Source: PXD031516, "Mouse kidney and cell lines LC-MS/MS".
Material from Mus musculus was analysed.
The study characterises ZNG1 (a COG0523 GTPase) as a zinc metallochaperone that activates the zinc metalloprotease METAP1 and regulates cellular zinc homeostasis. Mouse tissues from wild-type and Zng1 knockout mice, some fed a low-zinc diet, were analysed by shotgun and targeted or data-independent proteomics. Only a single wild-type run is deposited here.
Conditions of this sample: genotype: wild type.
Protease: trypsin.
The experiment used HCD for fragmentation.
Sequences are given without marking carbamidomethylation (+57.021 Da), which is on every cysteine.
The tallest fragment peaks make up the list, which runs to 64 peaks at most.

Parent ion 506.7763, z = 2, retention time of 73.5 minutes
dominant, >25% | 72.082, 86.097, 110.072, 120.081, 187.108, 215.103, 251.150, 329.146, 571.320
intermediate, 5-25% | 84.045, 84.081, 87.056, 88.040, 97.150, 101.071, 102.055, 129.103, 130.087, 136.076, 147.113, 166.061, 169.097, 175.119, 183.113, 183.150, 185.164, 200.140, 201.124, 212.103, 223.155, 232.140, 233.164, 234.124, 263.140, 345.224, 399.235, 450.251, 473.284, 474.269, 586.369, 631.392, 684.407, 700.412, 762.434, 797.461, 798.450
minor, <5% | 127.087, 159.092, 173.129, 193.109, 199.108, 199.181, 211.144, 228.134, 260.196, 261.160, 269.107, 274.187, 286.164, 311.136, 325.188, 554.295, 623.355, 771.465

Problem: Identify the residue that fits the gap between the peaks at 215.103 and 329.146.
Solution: Gap: 114.043 | Match: asparagine (N) | Residue mass: 114.043

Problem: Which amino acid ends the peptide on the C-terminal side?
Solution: The residue is arginine (R).

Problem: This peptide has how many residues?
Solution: 9 residues long.

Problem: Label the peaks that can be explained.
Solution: 72.082: imm(V), 84.045: imm(E-H2O), 86.097: imm(L/I), 87.056: imm(N), 88.040: a1, 102.055: imm(E), 175.119: y1, 183.150: int. IP-CO, 187.108: a2, 200.140: int. NI-CO, 211.144: int. IP, 215.103: b2, 228.134: int. NI, 232.140: y2, 286.164: y5 2+, 311.136: b3-H2O, 325.188: int. NIP, 329.146: b3, 474.269: y4, 554.295: y5-NH3, 571.320: y5, 684.407: y6, 798.450: y7

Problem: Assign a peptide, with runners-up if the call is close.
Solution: DVNIPLEGR
Chance of being right: 0.99
Could also be: none

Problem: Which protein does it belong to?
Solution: Disks large-associated protein 5 (Dlgap5, Q8K4R9), residues 49 to 57.